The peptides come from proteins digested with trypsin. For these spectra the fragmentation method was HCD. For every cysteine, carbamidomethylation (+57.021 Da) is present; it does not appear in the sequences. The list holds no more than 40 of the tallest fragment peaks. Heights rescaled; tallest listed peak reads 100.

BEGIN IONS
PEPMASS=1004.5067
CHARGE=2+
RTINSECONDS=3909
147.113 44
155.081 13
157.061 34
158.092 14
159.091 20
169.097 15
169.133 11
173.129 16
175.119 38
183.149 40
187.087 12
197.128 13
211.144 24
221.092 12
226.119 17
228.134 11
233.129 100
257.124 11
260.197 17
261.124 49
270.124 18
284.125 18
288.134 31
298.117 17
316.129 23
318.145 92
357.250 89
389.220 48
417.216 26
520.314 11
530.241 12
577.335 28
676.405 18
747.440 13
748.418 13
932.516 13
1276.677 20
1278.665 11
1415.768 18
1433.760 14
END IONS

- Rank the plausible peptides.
  EWPYGVCAINAAVGYPIK 99%

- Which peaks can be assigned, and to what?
  147.11 [y1] | 159.09 [imm W] | 228.13 [internal AVG] | 257.12 [internal NAA] | 260.20 [y2] | 288.13 [a2] | 298.12 [b2-H2O] | 316.13 [b2] | 318.15 [internal PYG] | 357.25 [y3] | 417.22 [internal PYGV] | 520.31 [y4] | 577.34 [y5] | 676.41 [y6] | 747.44 [y7] | 932.52 [y9] | 1276.68 [y12]

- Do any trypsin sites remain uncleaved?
  Missed cleavages: none.